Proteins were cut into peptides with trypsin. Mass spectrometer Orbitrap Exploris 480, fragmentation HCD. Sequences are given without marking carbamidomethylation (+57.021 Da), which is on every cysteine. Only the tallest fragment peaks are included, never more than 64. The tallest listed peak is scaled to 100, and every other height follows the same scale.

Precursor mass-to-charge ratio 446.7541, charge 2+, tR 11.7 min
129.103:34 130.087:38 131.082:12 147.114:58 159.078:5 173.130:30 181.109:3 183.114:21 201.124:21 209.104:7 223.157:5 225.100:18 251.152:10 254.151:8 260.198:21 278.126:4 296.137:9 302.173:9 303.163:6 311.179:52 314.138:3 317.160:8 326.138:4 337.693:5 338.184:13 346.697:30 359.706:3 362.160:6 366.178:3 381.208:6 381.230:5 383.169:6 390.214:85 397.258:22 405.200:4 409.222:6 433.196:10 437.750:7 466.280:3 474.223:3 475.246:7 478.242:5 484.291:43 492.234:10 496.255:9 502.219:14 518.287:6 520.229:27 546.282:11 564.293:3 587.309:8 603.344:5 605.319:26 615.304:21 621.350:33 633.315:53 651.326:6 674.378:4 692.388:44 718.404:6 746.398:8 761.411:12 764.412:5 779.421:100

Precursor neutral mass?
Neutral mass = 2 × (m/z − 1.00728) = 891.494 Da.

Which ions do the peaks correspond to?
y1 +K 147.114, y2 +I 260.198, y3 +H 397.258, y4 +S 484.291, y5 +H 621.350, y5²⁺ 311.179, y6 +A 692.388, y6²⁺ 346.697, y7 +S 779.421, y7²⁺ 390.214, b2 +IS 201.124, b4 +AH 409.222, b5 +S 496.255, b6 +H 633.315, b6²⁺ 317.160, b7 +I 746.398, y1-H2O 129.103, y1-NH3 130.087, y4-H2O 466.280, y5-H2O 603.344, y5-H2O²⁺ 302.173, y6-H2O 674.378, y6-H2O²⁺ 337.693, y6-NH3²⁺ 338.184, y7-H2O 761.411, y7-H2O²⁺ 381.208, b2-H2O 183.114, b3-H2O 254.151, b5-H2O 478.242, b6-H2O 615.304, a2 173.130, a4 381.230, a6 605.319, a7 718.404, p-H2O²⁺ 437.750, SA-CO internal 131.082, SA internal 159.078, AH-CO internal 181.109, AH internal 209.104, HI-CO internal 223.157, HS internal 225.100, HI internal 251.152, SAH-H2O internal 278.126, SAH internal 296.137, HSH internal 362.160, SAHS internal 383.169, AHSH internal 433.196, HSHI internal 475.246

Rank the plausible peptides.
ISAHSHIK, 99%

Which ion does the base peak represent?
The ion y7 accounts for m/z 779.421: the last 7 residues (SAHSHIK), charge 1+.